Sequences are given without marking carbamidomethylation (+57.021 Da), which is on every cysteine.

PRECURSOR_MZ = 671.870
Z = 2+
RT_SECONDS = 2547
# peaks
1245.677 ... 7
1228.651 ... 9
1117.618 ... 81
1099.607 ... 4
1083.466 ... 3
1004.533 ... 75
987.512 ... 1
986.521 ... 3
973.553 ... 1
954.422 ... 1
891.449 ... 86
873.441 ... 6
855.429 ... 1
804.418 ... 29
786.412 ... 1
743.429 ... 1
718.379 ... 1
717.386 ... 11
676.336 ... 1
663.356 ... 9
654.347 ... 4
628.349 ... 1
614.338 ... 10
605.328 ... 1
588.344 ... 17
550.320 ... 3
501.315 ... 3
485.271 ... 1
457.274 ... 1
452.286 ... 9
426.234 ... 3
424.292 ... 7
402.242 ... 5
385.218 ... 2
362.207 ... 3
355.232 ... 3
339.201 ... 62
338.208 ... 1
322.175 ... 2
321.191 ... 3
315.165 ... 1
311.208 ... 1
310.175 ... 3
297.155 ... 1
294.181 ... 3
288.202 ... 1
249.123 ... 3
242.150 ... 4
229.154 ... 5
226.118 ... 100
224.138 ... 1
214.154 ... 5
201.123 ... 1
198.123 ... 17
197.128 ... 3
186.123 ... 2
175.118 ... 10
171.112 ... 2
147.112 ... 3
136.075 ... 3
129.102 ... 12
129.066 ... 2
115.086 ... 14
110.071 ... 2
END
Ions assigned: 175.118 = y1, 288.202 = y2, 402.242 = y3, 501.315 = y4, 588.344 = y5, 717.386 = y6, 804.418 = y7, 891.449 = y8, 1004.533 = y9, 1117.618 = y10, 1245.677 = y11, 226.118 = b2, 339.201 = b3, 452.286 = b4, 385.218 = y3-NH3, 786.412 = y7-H2O, 873.441 = y8-H2O, 986.521 = y9-H2O, 987.512 = y9-NH3, 1099.607 = y10-H2O, 1228.651 = y11-NH3, 614.338 = y11-H2O++, 321.191 = b3-H2O, 322.175 = b3-NH3, 198.123 = a2, 311.208 = a3, 424.292 = a4, 663.356 = prec-NH3++, 201.123 = internal LS, 214.154 = internal QL-CO, 242.150 = internal QL, 355.232 = internal QLL
Sequence: PQLLSSESVNLR
Confidence: high, 99%
PTMs: none
Molecular formula: C57H99N17O20
Share of listed intensity explained: 87%
Bonds covered: 11 of 11
Observed mass: 1341.725 Da
Order taken from the database: none

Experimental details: The sample material stems from Homo sapiens. Fragmentation | HCD.